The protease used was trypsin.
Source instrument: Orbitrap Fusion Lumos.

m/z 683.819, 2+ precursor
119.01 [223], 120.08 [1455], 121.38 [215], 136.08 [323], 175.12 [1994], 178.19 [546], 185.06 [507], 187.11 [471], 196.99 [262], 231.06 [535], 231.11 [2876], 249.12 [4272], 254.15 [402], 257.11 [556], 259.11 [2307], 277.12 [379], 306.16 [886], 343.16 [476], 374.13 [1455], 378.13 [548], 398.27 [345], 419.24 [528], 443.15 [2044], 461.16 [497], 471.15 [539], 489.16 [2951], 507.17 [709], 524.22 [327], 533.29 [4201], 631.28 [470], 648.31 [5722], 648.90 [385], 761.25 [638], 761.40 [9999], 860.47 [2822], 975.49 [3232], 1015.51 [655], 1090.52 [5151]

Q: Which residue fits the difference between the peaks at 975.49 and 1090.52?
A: The residue matching the gap of 115.03 is aspartate (D), residue mass 115.03.

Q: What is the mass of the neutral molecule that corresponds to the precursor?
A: In daltons, 1365.623, from (m/z − 1.00728) × 2.

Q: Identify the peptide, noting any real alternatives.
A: EFDDVIDNIMR
Assignment confidence: very strong
Other possibilities: none

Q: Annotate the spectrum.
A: [(120.08, "imm F"), (175.12, "y(1)"), (231.06, "internal DD"), (249.12, "a(2)"), (259.11, "b(2)-18"), (277.12, "b(2)"), (306.16, "y(2)"), (343.16, "internal IDN"), (374.13, "b(3)-18"), (378.13, "internal FDD"), (419.24, "y(3)"), (489.16, "b(4)-18"), (507.17, "b(4)"), (533.29, "y(4)"), (631.28, "y(5)-17"), (648.31, "y(5)"), (761.40, "y(6)"), (860.47, "y(7)"), (975.49, "y(8)"), (1090.52, "y(9)")]

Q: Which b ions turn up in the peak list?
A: b2 and b4.

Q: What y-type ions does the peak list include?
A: y1, y2, y3, y4, y5, y6, y7, y8 and y9.